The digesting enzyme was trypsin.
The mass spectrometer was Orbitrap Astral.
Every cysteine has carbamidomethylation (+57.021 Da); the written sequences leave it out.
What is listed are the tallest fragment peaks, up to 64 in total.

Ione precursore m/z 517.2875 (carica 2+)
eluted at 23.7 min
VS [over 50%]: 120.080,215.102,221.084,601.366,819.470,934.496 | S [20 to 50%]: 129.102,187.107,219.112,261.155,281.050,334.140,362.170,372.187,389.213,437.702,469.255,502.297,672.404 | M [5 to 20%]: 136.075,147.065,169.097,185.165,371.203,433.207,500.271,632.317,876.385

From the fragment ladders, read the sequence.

Precursor record: m/z 517.2875 | charge 2+ | neutral mass 1032.560 Da.

For the y series, read from the C-terminus and start from water plus a proton (19.018):
y2 261.155: +242.137 = tentatively E + L/I, or K + N, order unknown
y3 389.213: +128.058 = Q
y4 502.297: +113.084 = L/I
y5 601.366: +99.069 = V
y6 672.404: +71.038 = A
y7 819.470: +147.066 = F
y8 934.496: +115.026 = D
What is left from the last y ion to MH+: 99.07 = V

b-ion ladder, read starting at the N-terminus, from a single proton (1.007):
b2 215.102: +214.095 = tentatively D + V, order unknown
b3 362.170: +147.068 = F
b4 433.207: +71.037 = A

Sequence with mass gaps: VDFAVLQ{242.137}. Leu and Ile weigh the same, so both are written L.

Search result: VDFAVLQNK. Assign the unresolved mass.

242.137 Da is NK, whose residues add up to 242.138.
Total: 1032.560 Da calculated, 1032.560 Da from the precursor.

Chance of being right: 0.99
Peak assignments:
immonium F: 120.080
y5: 601.366
b2: 215.102
y7: 819.470
y8: 934.496
a2: 187.107
y4: 502.297
y2: 261.155
y3-NH3: 372.187
y6: 672.404
FA internal: 219.112
y1-H2O: 129.102
y3: 389.213
b3: 362.170
DFA internal: 334.140
y3-H2O: 371.203
b4: 433.207